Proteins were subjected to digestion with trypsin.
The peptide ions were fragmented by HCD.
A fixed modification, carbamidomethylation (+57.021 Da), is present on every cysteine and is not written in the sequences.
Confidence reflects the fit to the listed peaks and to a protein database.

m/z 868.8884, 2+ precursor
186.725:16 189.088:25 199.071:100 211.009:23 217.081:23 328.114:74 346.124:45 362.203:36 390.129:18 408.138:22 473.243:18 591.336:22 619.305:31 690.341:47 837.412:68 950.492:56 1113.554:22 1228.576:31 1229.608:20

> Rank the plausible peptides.
DTEYDYLFAEQTNK, near certain, 99%

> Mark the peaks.
189.088 -> a2, 199.071 -> b2-H2O, 217.081 -> b2, 328.114 -> b3-H2O, 346.124 -> b3, 362.203 -> y3, 390.129 -> int. EYD-H2O, 408.138 -> int. EYD, 619.305 -> y5, 690.341 -> y6, 837.412 -> y7, 950.492 -> y8, 1113.554 -> y9, 1228.576 -> y10

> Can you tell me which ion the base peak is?
The peak at m/z 199.071 is b2-H2O: the first 2 residues (DT), charge 1+ after loss of water.

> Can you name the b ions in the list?
b2 and b3.